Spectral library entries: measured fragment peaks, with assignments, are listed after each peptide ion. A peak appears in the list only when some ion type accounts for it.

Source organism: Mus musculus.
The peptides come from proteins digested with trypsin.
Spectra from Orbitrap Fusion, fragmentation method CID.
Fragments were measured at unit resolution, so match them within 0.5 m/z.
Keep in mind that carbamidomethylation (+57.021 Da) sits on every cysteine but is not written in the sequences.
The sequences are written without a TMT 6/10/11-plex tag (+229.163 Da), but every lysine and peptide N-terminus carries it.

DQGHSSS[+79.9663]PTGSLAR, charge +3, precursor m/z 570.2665
345.3 5 b1
351.2 4 y7(2+)
377.7 15 b5(2+)
455.9 42 b7-H3PO4(2+) or y13(3+)
503.2 5 y5
530.2 6 b3
537.7 100 precursor-H3PO4(3+)
564.3 41 precursor-H2O(3+)
667.4 7 b4
701.5 38 y7
702.5 8 y7 iso1
Confidence: highly likely, 90%
Close rivals: DQGHSS[+79.9663]SPTGSLAR, less likely, 5%

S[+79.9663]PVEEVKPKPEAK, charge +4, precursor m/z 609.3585
397.1 8 b1
398.2 2 b1 iso1
447.3 3 y2
528.9 12 y8(3+)
564.7 15 y6(2+)
572.0 8 y9(3+)
585.2 100 precursor-H3PO4(4+)
593.4 3 b3
673.4 3 y4
680.4 56 y12(3+)
743.1 2 y7(2+)
Confidence: almost certain, 99%